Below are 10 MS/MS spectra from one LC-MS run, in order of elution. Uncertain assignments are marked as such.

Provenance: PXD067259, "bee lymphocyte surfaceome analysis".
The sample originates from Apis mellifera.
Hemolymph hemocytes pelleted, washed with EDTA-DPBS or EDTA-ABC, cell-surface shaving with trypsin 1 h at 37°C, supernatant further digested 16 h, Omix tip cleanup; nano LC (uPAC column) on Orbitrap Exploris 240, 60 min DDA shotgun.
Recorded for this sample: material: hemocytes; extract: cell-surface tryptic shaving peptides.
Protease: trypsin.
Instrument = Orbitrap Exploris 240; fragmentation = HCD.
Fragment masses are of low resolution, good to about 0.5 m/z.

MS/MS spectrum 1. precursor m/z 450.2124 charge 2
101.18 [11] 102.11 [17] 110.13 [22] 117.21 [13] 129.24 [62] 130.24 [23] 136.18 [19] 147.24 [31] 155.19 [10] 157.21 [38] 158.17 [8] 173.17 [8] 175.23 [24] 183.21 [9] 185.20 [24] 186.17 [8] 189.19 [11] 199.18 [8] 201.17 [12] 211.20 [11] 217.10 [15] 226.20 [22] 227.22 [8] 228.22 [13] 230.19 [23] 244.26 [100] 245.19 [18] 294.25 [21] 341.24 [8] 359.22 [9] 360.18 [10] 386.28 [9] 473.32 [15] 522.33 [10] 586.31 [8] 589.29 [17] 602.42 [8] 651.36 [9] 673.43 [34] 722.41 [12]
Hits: {"LAEYEM(+15.99)K": "likely"}
Precursor neutral mass: 898.410 Da
Labelled peaks: 129.24 [y1-H2O] | 136.18 [Y immonium] | 147.24 [y1] | 157.21 [a2] | 185.20 [b2] | 294.25 [y2] | 586.31 [y4]

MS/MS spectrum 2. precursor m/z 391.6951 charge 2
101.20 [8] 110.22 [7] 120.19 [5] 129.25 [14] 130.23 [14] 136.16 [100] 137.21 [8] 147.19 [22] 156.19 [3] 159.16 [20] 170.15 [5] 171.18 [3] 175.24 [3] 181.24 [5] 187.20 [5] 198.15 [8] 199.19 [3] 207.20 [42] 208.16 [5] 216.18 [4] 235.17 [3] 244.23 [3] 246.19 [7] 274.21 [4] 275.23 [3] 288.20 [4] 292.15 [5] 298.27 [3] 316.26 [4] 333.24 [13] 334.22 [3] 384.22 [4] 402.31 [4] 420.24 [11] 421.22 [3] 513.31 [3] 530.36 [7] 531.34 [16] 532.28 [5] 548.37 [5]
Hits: not identified
Precursor neutral mass: 781.376 Da

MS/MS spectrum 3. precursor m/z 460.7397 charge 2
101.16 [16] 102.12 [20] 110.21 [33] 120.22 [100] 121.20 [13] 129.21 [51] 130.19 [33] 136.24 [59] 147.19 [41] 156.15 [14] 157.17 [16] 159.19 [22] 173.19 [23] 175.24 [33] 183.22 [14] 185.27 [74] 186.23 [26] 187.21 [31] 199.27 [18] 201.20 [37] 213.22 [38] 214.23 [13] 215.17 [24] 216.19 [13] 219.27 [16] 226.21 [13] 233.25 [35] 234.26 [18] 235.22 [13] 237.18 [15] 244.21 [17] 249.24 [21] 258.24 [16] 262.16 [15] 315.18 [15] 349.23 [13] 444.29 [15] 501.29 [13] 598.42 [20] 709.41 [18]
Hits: {"VIPDFSDK": "possible"}
Precursor neutral mass: 919.465 Da
Labelled peaks: 120.22 [F immonium] | 129.21 [y1-H2O] | 147.19 [y1] | 185.27 [a2] | 213.22 [b2] | 244.21 [y2-H2O] | 262.16 [y2] | 349.23 [y3]

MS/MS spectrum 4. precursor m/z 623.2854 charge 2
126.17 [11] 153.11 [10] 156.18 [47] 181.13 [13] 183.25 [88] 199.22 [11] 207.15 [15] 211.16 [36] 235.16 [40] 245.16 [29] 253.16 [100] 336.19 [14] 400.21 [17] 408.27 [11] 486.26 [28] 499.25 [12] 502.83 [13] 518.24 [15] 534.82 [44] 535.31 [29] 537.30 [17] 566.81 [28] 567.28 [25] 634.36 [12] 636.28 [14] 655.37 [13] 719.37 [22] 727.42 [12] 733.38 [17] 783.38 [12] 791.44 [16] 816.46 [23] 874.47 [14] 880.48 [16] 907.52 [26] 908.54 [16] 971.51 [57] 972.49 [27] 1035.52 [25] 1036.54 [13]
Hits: unidentified
Precursor neutral mass: 1244.556 Da

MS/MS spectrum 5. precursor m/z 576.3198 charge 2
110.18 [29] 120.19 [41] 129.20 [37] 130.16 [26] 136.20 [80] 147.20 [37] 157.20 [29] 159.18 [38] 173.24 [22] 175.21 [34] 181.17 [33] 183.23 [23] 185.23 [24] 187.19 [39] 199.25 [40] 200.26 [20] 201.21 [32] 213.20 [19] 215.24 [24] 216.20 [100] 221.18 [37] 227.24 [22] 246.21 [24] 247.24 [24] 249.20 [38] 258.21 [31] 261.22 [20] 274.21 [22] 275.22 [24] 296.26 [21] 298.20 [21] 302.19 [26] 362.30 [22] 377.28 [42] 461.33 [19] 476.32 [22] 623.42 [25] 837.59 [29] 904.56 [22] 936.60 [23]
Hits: {"SQVTIFVTEK": "probable"}
Explained intensity: 33%
Protein's organism: Apis mellifera
Precursor neutral mass: 1150.625 Da
Labelled peaks: 120.19 [F immonium] | 129.20 [y1-H2O] | 147.20 [y1] | 216.20 [b2] | 258.21 [y2-H2O] | 298.20 [b3-NH3] | 377.28 [y3] | 476.32 [y4] | 623.42 [y5] | 837.59 [y7] | 936.60 [y8]

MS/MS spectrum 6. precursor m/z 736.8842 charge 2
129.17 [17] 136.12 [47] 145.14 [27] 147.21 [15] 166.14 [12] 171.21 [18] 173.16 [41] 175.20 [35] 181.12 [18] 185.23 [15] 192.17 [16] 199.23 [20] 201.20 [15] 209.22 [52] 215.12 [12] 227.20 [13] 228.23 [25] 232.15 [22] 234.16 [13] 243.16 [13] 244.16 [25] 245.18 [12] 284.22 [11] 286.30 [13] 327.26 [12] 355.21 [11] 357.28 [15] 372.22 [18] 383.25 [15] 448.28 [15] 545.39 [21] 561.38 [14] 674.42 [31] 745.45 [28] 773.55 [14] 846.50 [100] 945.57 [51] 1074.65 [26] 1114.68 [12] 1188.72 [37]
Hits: {"LGEDGDIVIIGTDR": "probable"}
Explained intensity: 14%
Protein's organism: Apis mellifera
Precursor neutral mass: 1471.754 Da
Labelled peaks: 171.21 [b2] | 175.20 [y1] | 448.28 [y4] | 561.38 [y5] | 674.42 [y6] | 773.55 [y7]

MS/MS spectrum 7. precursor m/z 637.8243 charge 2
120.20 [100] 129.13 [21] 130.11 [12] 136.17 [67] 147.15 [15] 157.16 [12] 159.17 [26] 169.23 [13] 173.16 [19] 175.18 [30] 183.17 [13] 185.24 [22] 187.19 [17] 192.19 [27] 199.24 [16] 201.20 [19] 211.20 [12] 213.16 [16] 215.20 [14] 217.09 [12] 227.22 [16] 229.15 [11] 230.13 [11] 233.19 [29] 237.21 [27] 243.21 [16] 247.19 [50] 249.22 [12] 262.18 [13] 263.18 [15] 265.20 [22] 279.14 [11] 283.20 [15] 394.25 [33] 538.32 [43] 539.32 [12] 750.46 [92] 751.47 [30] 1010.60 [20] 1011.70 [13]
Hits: {"YTFIPDYTVR": "likely"}
Precursor neutral mass: 1273.634 Da
Labelled peaks: 120.20 [F immonium] | 157.16 [y1-H2O] | 175.18 [y1] | 237.21 [a2] | 247.19 [b2-H2O] | 265.20 [b2] | 394.25 [b3-H2O] | 538.32 [y4] | 539.32 [y4 M+1] | 750.46 [y6] | 751.47 [y6 M+1] | 1010.60 [y8] | 1011.70 [y8 M+1]

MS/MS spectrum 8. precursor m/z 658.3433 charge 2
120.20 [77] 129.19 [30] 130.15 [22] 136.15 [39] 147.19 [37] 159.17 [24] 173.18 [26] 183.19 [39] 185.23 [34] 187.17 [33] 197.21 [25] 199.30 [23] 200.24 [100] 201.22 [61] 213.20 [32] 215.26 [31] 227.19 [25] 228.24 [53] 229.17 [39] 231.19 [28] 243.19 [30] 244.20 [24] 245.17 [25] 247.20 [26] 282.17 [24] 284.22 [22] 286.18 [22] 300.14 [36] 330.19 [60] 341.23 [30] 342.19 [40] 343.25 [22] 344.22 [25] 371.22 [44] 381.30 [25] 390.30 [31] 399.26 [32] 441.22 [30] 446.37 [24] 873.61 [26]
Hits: no peptide assigned
Precursor neutral mass: 1314.672 Da

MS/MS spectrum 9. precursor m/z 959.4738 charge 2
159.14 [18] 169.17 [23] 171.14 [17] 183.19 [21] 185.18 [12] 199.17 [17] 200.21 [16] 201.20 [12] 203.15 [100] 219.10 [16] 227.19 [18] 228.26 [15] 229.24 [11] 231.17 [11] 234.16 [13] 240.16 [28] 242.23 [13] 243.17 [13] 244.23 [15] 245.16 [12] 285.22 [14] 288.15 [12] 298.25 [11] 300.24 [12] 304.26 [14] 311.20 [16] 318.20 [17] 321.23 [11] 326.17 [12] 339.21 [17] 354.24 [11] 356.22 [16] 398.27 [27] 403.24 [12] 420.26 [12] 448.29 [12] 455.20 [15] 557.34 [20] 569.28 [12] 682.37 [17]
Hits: not identified
Precursor neutral mass: 1916.933 Da

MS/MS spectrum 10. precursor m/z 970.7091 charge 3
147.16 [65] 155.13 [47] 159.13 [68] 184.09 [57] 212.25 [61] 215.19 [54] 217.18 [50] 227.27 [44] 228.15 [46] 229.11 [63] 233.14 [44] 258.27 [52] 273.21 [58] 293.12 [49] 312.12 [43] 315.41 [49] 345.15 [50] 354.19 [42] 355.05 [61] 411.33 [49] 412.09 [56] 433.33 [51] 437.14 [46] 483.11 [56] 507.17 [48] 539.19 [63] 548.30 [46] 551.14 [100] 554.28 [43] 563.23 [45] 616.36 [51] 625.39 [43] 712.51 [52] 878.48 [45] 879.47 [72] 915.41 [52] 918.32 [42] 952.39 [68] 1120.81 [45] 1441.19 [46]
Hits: none found
Precursor neutral mass: 2909.105 Da